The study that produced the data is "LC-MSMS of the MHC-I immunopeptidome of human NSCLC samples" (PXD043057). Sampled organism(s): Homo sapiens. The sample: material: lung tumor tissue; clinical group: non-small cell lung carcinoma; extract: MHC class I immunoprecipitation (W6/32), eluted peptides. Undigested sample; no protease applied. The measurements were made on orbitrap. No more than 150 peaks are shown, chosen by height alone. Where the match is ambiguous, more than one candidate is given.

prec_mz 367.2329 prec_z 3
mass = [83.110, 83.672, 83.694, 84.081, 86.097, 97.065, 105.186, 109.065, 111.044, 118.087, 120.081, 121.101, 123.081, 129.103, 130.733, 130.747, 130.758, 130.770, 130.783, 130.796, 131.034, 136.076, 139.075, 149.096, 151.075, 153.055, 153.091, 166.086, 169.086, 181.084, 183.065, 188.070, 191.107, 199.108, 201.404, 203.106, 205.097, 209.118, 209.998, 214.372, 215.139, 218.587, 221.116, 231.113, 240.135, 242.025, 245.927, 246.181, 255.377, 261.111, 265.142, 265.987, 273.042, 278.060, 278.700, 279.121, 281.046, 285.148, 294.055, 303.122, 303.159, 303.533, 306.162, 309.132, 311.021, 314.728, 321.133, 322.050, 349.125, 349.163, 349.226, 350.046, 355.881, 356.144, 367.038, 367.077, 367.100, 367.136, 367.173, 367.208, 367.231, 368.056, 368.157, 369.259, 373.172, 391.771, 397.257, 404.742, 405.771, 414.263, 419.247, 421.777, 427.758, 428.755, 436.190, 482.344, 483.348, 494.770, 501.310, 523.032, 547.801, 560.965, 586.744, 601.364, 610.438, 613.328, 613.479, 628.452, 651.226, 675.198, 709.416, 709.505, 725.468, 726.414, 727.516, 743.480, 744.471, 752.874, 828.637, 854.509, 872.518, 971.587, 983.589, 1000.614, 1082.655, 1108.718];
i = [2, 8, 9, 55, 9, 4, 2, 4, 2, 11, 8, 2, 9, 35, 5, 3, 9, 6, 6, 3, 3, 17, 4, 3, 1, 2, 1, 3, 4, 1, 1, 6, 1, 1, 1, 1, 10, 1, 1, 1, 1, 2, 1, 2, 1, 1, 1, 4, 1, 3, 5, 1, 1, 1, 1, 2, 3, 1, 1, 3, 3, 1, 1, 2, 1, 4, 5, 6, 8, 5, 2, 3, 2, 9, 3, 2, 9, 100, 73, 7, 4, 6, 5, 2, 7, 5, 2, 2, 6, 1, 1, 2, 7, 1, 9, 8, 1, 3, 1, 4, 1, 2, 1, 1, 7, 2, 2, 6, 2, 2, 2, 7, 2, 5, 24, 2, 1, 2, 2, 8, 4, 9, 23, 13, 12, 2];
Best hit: KEDVRILKV - firm
Calculated monoisotopic mass: 1098.6761 Da | Mass error: +0.7 ppm | Explained intensity: 21% | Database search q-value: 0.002 | Species: Homo sapiens | Neutral mass: 1098.677 Da | Order not shown by the fragments: R5-L7
Fragment ions: K-NH3 immonium (84.081), L/I immonium (86.097), y1 (118.087), b2-H2O (240.135), y2 (246.181), b5-NH3++ (306.162), y5++ (314.728), b3-NH3 (356.144), prec+++ (367.231), b3 (373.172), b7-NH3++ (419.247), y7++ (421.777), b7++ (427.758), y5 (628.452), y6 (727.516), b7 (854.509), y8 (971.587)